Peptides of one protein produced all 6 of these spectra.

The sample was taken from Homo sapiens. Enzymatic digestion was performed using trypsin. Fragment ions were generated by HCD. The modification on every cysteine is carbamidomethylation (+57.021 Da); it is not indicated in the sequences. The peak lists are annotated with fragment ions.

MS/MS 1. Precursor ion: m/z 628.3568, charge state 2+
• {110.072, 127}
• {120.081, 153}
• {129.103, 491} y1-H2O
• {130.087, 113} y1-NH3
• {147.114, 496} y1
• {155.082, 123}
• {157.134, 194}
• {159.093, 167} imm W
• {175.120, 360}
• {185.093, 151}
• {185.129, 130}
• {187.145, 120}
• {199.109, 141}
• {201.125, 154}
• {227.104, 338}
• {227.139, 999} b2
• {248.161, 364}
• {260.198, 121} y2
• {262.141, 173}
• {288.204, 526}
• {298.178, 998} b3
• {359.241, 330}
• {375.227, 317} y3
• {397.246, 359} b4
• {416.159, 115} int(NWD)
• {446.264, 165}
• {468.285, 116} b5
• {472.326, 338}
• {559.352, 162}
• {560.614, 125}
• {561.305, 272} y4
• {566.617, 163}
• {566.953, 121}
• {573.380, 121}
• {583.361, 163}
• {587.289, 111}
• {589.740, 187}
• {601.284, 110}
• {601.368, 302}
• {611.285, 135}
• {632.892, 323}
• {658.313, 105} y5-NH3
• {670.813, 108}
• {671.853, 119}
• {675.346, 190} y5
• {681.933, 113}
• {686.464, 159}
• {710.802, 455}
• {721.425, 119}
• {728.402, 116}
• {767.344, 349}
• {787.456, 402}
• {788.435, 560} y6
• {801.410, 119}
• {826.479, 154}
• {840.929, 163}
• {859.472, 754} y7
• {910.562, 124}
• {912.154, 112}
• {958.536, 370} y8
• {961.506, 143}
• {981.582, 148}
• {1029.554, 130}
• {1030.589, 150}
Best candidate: [+42.0106]-ALAVALNWDIK (very high, 99%)

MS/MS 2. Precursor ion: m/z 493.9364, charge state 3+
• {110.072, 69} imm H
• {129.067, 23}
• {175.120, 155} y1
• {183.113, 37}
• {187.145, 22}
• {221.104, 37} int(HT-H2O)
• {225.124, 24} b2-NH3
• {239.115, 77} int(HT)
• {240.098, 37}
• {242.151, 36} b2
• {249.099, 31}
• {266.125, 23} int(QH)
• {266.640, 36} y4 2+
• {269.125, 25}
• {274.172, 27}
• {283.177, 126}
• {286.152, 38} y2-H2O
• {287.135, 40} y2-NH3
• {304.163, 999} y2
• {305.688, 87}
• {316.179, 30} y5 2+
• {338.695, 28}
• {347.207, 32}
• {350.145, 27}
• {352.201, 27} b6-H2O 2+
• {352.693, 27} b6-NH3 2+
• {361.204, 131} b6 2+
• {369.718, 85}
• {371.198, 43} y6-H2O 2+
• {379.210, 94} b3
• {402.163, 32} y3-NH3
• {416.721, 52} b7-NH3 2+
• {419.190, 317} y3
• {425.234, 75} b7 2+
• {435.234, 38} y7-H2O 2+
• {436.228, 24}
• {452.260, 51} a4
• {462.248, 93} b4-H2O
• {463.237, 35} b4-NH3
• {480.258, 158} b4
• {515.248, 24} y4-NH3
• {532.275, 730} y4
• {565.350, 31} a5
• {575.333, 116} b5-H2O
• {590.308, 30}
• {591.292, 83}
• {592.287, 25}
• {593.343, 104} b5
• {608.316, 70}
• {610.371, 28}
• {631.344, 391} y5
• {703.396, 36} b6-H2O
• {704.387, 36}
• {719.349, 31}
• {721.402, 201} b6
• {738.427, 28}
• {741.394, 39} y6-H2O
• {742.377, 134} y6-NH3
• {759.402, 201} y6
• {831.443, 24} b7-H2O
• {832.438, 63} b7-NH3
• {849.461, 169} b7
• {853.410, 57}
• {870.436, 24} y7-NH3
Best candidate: LQHTLQQVLDQ[+0.9840]R (very high, 99%)

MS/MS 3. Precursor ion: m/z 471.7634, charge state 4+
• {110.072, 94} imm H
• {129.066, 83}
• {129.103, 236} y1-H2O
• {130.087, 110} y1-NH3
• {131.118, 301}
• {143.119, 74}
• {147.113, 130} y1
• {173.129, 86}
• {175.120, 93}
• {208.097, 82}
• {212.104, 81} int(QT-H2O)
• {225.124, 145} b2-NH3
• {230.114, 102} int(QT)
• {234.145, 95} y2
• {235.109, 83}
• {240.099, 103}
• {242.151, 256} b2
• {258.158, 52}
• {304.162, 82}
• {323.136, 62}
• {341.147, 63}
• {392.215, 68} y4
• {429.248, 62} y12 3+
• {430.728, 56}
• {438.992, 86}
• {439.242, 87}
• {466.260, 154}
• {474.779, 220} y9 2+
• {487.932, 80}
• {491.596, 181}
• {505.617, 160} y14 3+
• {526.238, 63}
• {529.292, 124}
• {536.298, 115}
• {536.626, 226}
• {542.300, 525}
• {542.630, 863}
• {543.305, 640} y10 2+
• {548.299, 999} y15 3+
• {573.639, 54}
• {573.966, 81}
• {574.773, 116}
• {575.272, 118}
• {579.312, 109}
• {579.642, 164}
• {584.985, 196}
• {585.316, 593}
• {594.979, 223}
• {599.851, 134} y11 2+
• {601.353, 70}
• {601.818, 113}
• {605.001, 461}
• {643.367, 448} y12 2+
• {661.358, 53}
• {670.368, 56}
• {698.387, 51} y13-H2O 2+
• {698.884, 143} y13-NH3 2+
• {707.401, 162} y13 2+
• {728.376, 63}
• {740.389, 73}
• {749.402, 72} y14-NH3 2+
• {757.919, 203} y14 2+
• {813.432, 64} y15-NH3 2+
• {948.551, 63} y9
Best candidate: LQQTQSLHSLRSISASK (very high, 99%)

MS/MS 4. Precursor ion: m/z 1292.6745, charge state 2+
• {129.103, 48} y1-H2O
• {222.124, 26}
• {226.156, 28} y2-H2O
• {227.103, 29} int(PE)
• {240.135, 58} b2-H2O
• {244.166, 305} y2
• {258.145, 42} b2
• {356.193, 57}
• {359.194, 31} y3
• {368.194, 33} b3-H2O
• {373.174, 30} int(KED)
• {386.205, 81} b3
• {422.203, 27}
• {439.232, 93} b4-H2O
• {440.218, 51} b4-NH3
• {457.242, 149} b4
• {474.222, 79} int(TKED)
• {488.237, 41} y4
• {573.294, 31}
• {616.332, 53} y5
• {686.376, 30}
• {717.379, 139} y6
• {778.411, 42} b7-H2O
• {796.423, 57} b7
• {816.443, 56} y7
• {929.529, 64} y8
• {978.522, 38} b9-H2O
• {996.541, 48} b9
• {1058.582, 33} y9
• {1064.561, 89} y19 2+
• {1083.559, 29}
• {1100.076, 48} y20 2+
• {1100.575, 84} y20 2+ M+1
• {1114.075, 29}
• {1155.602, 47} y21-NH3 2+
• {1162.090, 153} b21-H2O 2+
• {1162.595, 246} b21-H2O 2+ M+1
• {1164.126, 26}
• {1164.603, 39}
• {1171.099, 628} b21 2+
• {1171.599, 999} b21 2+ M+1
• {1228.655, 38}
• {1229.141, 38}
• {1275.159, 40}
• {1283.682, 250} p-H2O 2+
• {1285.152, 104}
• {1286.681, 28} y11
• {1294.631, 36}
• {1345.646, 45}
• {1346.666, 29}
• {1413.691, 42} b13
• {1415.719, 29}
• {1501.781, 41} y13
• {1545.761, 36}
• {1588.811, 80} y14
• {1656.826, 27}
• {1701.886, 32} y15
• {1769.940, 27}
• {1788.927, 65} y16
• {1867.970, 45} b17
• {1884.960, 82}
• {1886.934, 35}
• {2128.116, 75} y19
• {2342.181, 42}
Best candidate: EKQAPELSLSSQDLELVTKEDPK (very high, 99%)

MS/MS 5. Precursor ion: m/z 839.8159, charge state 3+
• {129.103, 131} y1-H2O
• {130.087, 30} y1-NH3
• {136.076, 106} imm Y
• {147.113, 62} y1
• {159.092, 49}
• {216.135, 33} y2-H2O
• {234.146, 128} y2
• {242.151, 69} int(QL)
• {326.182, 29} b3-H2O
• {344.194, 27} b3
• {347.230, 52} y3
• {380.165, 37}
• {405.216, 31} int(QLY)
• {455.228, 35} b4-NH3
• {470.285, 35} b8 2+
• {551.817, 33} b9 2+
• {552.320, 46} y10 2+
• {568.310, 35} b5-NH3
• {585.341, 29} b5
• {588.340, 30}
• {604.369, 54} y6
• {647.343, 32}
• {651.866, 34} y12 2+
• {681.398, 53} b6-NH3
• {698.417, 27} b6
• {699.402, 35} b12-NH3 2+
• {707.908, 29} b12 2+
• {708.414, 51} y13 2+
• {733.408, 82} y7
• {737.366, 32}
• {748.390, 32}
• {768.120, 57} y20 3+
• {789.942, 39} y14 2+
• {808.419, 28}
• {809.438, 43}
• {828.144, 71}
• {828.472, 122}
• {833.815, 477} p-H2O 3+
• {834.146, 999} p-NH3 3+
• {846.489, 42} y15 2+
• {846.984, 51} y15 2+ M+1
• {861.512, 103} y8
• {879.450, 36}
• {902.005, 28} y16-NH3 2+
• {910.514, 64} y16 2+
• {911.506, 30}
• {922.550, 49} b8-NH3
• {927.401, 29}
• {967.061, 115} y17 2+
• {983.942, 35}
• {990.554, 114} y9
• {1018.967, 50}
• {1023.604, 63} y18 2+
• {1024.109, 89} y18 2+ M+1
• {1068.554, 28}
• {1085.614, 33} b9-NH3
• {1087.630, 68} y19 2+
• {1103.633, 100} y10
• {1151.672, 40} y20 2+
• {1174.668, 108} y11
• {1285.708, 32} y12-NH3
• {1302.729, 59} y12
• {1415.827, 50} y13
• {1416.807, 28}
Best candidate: QSKQLLQLYLQALEKEGSLLSK (very high, 99%)

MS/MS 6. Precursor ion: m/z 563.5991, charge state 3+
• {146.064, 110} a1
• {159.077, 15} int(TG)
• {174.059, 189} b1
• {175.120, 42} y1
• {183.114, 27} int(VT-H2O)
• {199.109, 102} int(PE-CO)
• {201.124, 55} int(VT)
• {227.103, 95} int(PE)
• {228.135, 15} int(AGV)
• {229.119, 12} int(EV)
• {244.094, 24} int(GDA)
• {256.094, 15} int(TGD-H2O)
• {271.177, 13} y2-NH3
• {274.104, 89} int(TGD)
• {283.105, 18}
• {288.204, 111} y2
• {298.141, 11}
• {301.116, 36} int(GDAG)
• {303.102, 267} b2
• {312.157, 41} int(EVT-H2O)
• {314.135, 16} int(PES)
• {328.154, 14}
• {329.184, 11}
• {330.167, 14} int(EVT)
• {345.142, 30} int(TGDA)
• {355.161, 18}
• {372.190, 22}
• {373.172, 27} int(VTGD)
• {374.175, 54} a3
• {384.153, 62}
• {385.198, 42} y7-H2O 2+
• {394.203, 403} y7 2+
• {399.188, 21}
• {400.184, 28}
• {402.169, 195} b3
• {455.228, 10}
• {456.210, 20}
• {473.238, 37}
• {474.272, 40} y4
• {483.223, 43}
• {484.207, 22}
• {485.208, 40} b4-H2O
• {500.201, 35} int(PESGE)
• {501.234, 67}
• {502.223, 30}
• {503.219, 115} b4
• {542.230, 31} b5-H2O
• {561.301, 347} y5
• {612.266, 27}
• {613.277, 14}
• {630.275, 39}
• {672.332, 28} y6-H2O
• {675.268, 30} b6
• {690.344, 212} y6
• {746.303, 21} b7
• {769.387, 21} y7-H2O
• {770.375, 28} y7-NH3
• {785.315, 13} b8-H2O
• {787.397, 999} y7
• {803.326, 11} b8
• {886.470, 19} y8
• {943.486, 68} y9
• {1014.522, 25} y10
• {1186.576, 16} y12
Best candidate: [+42.0106]-MEVTGDAGVPESGEIR (very high, 99%)

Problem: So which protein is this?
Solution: DNA fragmentation factor subunit alpha (DFFA, O00273).

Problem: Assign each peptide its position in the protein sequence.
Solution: MEVTGDAGVPESGEIR (1-16), LQHTLQQVLDQR (171-182), QSKQLLQLYLQALEKEGSLLSK (187-208), EKQAPELSLSSQDLELVTKEDPK (247-269), ALAVALNWDIK (270-280), LQQTQSLHSLRSISASK (297-313).

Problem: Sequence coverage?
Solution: 31% (101 of 331 residues).